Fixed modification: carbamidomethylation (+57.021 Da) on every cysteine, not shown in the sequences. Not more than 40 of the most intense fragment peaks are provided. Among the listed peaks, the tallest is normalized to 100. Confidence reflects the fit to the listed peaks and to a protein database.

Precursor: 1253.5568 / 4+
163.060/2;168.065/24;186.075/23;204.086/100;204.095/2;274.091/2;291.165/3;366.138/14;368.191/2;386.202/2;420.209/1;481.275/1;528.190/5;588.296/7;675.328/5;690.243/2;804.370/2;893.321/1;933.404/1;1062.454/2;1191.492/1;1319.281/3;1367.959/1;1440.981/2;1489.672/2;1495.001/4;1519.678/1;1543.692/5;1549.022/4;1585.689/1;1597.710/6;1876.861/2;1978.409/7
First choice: LGNTISSLFGGGTTPDAKENGTDTVQEEEESPAEGSK carrying about 1257 Da of N-glycan of unsettled composition, taking the precursor as the M+1 isotope peak 90%
Peak identities: y3 291.165, y4 420.209, y6 588.296, y7 675.328, y8 804.370, y9 933.404, y10 1062.454, y11 1191.492, y14 1519.678, b4 386.202, b4-H2O 368.191, b5-H2O 481.275, ox HexNAc-2H2O 168.065, ox HexNAc-H2O 186.075, ox HexNAc 204.086, ox HexHexNAc 366.138, ox Hex2HexNAc 528.190, Y3 3+ 1440.981, Y4 3+ 1495.001, Y5 3+ 1549.022, Y0 2+ 1876.861, Y1 2+ 1978.409

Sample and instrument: Digested with trypsin. The data were collected using HCD fragmentation.